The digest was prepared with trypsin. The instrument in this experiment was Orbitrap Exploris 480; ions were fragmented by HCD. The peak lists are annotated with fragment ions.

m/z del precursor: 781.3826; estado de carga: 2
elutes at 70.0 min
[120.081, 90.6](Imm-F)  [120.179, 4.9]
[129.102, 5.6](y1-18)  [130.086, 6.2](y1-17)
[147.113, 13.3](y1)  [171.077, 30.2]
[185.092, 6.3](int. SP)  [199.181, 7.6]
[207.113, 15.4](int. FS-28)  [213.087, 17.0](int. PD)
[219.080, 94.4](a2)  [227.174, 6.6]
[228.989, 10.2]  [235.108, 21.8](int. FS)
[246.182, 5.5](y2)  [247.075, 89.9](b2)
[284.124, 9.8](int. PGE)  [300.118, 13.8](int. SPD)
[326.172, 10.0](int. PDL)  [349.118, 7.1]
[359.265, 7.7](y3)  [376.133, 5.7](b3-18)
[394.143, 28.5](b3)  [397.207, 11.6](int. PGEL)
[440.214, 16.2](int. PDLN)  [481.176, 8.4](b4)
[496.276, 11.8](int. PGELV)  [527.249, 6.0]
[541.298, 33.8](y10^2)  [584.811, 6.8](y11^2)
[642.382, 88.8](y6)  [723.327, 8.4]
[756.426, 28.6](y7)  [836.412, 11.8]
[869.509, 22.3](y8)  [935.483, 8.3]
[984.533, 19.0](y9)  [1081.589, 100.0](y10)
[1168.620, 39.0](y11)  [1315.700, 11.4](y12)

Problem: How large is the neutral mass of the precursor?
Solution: The expression (m/z − 1.00728) × 2 evaluates to 1560.751 Da.

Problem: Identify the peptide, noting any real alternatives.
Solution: DMFSPDLNPGELVK
Chance of being right: 99%

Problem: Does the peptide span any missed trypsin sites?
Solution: No.